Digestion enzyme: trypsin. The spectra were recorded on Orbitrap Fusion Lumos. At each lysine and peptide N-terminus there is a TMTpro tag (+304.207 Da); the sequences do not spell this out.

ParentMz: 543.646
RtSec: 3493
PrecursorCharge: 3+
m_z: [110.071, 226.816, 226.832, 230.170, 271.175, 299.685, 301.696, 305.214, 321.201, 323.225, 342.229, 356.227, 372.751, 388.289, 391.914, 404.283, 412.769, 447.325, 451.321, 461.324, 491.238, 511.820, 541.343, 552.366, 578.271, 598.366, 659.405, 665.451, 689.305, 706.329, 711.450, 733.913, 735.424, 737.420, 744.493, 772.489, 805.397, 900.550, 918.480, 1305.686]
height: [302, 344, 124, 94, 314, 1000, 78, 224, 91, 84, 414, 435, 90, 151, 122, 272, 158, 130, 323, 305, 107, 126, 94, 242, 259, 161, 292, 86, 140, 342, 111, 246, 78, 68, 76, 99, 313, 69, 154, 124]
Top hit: VHGLLVQSMANR
Match probability: 99%
Modified residues: only the fixed ones | Monoisotopic mass: 1627.9153 Da | Explained intensity: 53% | Bond coverage: 8 of 11 | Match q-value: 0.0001 | Neutral mass: 1627.916 Da
Fragment ions:
ion	m/z
H immonium	110.071
b2 2+	271.175
b3 2+	299.685
intact tag	305.214
b4 2+	356.227
b1	404.283
b5 2+	412.769
y4	491.238
b2	541.343
y5	578.271
b3	598.366
y6-NH3	689.305
y6	706.329
b4	711.450
y7	805.397
y8	918.480